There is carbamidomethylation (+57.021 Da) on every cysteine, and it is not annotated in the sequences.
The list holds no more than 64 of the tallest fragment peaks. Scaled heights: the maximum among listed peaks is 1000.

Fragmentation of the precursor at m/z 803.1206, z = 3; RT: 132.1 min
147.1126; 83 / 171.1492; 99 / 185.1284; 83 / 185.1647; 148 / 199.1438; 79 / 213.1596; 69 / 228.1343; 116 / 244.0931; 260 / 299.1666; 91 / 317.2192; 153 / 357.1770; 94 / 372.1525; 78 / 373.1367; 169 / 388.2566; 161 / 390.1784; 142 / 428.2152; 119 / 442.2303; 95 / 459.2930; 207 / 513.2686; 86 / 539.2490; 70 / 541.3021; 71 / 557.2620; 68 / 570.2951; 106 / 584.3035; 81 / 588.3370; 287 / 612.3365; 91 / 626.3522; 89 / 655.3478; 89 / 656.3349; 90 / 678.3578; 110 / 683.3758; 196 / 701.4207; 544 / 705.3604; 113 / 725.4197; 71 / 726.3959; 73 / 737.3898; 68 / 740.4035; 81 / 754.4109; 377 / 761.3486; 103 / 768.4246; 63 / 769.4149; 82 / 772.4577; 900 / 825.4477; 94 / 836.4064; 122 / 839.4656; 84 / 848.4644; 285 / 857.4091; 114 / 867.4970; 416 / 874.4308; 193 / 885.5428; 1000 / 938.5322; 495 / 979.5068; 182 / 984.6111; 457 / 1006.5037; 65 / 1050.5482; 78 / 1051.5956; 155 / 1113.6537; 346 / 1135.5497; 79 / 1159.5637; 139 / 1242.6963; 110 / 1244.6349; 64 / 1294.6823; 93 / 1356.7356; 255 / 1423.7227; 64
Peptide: VVQDQIALAINEEVLALEAAGIK (0.99)
Formula: C107H183N27O35; Theoretical neutral mass: 2406.3370 Da; Error: +1.2 ppm; Bonds covered: 19 of 22; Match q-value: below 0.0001; Organism: Staphylococcus aureus
What each peak is: 147.11 [y1] | 317.22 [y3] | 388.26 [y4] | 459.29 [y5] | 588.34 [y6] | 701.42 [y7] | 772.46 [y8] | 885.54 [y9] | 984.61 [y10] | 1113.65 [y11] | 1242.70 [y12] | 1356.74 [y13] | 199.14 [b2] | 442.23 [b4] | 570.30 [b5] | 683.38 [b6] | 754.41 [b7] | 867.50 [b8] | 938.53 [b9] | 737.39 [b7-NH3] | 171.15 [a2] | 185.13 [IA internal] | 185.16 [VL-CO internal] | 213.16 [VL internal] | 228.13 [VQ internal] | 244.09 [QD internal] | 357.18 [DQI internal] | 372.15 [QDQ internal] | 373.14 [NEE internal] | 428.22 [DQIA internal]

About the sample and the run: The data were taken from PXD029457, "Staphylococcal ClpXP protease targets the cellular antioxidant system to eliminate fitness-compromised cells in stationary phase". The sample originates from Staphylococcus aureus. Digestion of the proteins employed trypsin. The peptides were measured on Orbitrap Fusion Lumos.